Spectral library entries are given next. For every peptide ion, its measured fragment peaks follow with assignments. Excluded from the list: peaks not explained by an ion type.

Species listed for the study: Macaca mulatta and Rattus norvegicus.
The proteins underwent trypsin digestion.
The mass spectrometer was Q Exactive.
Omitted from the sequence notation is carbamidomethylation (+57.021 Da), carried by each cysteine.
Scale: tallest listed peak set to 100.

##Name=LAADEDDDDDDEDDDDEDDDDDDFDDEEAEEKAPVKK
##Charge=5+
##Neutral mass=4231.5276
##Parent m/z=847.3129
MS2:
- 330.129/84 (internal EEA)
- 342.092/38 (internal DED-H2O)
- 346.087/100 (internal DDD)
- 360.103/58 (internal DED)
- 371.192/31 (b4)
- 461.114/58 (internal DDDD)
- 471.328/64 (y4)
- 475.130/52 (internal DEDD)
- 500.233/31 (b5)
- 542.364/35 (y5)
- 615.261/33 (b6)
- 670.458/21 (y6)
- 686.852/42 (y12++)
- 730.287/40 (b7)
- 744.363/92 (y13++)
- 799.503/22 (y7)
- 817.897/74 (y14++)
- 845.317/38 (b8)
- 875.411/61 (y15++)
- 928.541/16 (y8)
- 932.929/55 (y16++)
- 933.424/70 (y16++ isotope)
- 960.332/36 (b9)
- 990.438/50 (y17++)
- 999.583/24 (y9)
- 1047.954/41 (y18++)
- 1075.365/34 (b10)
- 1105.467/40 (y19++)
- 1128.628/16 (y10)
- 1153.967/15 (y20-H2O++)
- 1162.975/50 (y20++)
- 1190.394/58 (b11)
- 1227.509/15 (y21++)
- 1372.695/15 (y12)
Match probability: 99%

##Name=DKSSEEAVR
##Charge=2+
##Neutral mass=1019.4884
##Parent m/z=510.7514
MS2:
- 84.081/23 (imm K-NH3)
- 171.112/3 (internal AV)
- 175.119/13 (y1)
- 226.118/35 (b2-H2O)
- 227.101/3 (b2-NH3)
- 244.128/16 (b2)
- 313.148/4 (b3-H2O)
- 331.161/7 (b3)
- 345.223/8 (y3)
- 453.237/9 (y8++)
- 474.265/12 (y4)
- 501.744/9 (prec-H2O++)
- 603.303/7 (y5)
- 690.339/37 (y6)
- 759.355/9 (y7-H2O)
- 777.370/100 (y7)
Match probability: 99%